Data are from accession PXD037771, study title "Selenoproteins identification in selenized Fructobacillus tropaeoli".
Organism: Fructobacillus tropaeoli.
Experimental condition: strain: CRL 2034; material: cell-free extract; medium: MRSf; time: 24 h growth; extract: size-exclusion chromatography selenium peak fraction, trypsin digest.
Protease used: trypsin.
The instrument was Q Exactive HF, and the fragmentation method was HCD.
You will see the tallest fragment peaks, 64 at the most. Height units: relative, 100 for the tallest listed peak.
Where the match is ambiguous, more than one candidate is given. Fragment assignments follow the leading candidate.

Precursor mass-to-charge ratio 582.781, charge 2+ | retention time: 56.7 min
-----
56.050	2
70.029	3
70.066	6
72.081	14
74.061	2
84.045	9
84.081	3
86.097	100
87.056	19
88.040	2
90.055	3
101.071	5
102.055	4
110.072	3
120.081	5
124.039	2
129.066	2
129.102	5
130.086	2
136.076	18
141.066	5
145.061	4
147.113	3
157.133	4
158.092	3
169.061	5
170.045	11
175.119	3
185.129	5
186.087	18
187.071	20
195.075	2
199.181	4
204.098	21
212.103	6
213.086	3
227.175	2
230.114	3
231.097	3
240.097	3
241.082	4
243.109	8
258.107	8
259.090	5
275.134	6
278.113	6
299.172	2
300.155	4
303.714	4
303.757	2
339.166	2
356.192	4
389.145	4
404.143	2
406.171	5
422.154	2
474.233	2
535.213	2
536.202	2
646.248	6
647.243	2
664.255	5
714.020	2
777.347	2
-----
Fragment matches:
* 84.045 = Imm-E-H2O
* 86.097 = Imm-L/I
* 87.056 = Imm-N
* 90.055 = y1
* 101.071 = Imm-Q
* 102.055 = a1
* 136.076 = Imm-Y
* 157.133 = int LA-CO
* 185.129 = int LA
* 186.087 = y2-H2O
* 187.071 = y2-NH3
* 199.181 = int LL-CO
* 204.098 = y2
* 227.175 = int LL
* 231.097 = a2
* 241.082 = b2-H2O
* 243.109 = int NQ
* 258.107 = y3-NH3
* 259.090 = b2
* 275.134 = y3
* 278.113 = int YN
* 299.172 = int LAN
* 356.192 = int NQL
* 404.143 = b3-H2O
* 406.171 = int YNQ
* 422.154 = b3
* 535.213 = int EYNQ
* 536.202 = b4
* 646.248 = b5-H2O
* 647.243 = b5-NH3
* 664.255 = b5
* 777.347 = b6
Best hit: EEYNQLLANA
Assignment confidence: confident
Modified residues: none
Elemental formula: C50H77N13O19
Monoisotopic mass: 1163.5459 Da
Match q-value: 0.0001
Taxon: Fructobacillus tropaeoli
Order not fixed by the main ion series: none